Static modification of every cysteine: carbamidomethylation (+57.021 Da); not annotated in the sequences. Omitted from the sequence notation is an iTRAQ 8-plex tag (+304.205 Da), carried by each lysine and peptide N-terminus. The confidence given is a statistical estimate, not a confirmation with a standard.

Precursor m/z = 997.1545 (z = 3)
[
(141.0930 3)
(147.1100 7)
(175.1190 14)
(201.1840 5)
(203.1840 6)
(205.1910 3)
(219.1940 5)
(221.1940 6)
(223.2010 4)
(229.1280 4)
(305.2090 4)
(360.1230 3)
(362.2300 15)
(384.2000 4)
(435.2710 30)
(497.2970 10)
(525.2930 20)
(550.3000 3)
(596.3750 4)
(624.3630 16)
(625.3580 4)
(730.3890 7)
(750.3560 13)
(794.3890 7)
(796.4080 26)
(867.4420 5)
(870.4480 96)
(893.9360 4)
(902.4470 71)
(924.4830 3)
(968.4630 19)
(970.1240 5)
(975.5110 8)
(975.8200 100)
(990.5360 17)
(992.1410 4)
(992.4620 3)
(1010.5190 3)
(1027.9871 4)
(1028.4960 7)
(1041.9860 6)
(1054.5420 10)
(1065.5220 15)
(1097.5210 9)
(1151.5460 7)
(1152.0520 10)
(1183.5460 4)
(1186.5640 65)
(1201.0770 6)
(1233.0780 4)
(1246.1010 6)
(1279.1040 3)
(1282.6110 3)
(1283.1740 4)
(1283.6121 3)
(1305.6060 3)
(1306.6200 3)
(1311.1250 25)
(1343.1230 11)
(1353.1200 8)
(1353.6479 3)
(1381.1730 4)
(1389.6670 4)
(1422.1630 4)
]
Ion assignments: 175.1190 y1 +R; 435.2710 y3 +FL; 550.3000 y4 +D; 794.3890 y6 +PM(ox); 1054.5420 y8 +FL; 902.4470 y14++; 1097.5210 y18++; 1183.5460 y20++ +GD; 1233.0780 y21++ +V; 362.2300 b1 +G; 525.2930 b2 +Y; 624.3630 b3 +V; 796.4080 b5 +GD; 867.4420 b6 +A; 924.4830 b7 +G; 1186.5640 b9 +FD; 1283.6121 b10 +P; 968.4630 b15++; 1041.9860 b16++ +F; 730.3890 y6-CH4SO; 990.5360 y8-CH4SO; 1151.5460 y9-H2O; 870.4480 y14-CH4SO++; 893.9360 y14-NH3++; 1065.5220 y18-CH4SO++; 1201.0770 y21-CH4SO++; 1305.6060 y22-H2O++; 1343.1230 b21-NH3++; 497.2970 a2; 596.3750 a3; 975.8200 p-CH4SO+++; 360.1230 internal PM(ox)D; 750.3560 internal PFRFSD; 305.2090 cleaved tag
Top candidate: GYVGDAGFDPFRFSDFLPM(ox)DFLR (confidence 99%)
Formula: C133[13C]7H197N32[15N]O38S
Calculated monoisotopic mass: 2988.4423 Da
Precursor error: -0.2 ppm
Cleavages seen: 14 of 22
Protein match: Protein fucoxanthin chlorophyll a/c protein (Lhcr4, B7FQE1)
Protein positions: 59-81
Stretches of unproven order: G4-D5, F8-D9, F11-D15, P18-M19, F21-L22

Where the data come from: Species of origin: Phaeodactylum tricornutum. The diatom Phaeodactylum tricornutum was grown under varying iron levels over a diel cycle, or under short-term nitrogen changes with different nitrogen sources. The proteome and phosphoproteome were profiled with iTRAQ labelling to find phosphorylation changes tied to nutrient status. Recorded for this sample: material: cells. Digest: trypsin. The data come from LTQ Orbitrap Velos.